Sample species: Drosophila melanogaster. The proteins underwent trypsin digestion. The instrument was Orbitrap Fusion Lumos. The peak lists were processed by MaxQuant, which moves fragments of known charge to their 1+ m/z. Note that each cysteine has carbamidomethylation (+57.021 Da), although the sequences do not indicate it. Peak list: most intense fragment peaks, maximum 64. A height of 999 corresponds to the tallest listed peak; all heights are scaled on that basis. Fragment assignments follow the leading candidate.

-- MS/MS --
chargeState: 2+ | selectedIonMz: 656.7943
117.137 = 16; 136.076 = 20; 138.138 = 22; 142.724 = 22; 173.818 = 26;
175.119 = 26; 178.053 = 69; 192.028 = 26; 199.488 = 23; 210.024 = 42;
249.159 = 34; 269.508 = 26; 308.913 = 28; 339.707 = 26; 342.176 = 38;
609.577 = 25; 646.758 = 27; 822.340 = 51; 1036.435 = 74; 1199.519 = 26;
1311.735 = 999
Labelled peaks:
m/z 175.119: y1
m/z 822.340: y7
m/z 1036.435: y9
m/z 1199.519: y10
m/z 249.159: a2
m/z 136.076: immonium Y
Ranking:
#1 IYDVDSGECVR	90%
Mods: only the fixed ones
Formula: C54H85N15O21S
Monoisotopic mass: 1311.5765 Da
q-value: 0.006
From protein: POC1 centriolar protein homolog (Poc1, Q9VU65)
Residues: 170-180
Measured neutral mass: 1311.574 Da